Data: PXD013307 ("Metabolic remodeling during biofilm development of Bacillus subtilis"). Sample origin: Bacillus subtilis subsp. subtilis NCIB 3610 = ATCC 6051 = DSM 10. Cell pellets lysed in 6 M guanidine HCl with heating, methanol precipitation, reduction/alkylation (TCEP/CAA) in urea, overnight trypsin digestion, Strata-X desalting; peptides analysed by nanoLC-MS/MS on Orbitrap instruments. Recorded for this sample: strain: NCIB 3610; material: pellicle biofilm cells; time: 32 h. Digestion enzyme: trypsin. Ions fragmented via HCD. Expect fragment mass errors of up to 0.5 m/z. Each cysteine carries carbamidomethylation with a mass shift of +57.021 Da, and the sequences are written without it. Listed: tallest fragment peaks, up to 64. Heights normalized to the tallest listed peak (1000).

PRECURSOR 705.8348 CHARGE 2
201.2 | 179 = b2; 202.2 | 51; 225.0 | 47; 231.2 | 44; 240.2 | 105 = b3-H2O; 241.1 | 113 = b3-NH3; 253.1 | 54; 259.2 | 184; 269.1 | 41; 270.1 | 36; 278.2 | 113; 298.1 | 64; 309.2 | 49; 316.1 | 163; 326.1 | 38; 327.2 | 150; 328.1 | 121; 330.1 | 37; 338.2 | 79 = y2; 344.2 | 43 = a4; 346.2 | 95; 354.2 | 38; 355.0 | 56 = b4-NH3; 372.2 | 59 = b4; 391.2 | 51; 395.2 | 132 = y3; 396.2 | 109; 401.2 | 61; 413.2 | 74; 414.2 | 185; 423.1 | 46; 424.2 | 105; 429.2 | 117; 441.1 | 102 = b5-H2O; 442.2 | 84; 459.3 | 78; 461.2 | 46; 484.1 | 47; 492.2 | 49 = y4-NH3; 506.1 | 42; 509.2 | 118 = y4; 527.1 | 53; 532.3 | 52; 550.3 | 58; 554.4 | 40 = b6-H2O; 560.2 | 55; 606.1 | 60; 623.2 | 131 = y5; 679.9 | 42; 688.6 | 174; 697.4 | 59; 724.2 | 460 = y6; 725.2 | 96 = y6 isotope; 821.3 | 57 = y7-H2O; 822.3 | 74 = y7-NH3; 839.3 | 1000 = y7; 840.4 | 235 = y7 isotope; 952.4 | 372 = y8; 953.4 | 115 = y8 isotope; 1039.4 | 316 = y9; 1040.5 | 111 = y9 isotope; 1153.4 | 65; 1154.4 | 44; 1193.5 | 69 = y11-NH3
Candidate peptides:
* LSGNSIDTNNGYR (prob. 99%)
Monoisotopic mass: 1409.6535 Da
Intensity explained: 58%
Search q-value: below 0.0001
Species: Bacillus subtilis
Order not fixed by the main ion series: L1-S2, G3-N4, Y12-R13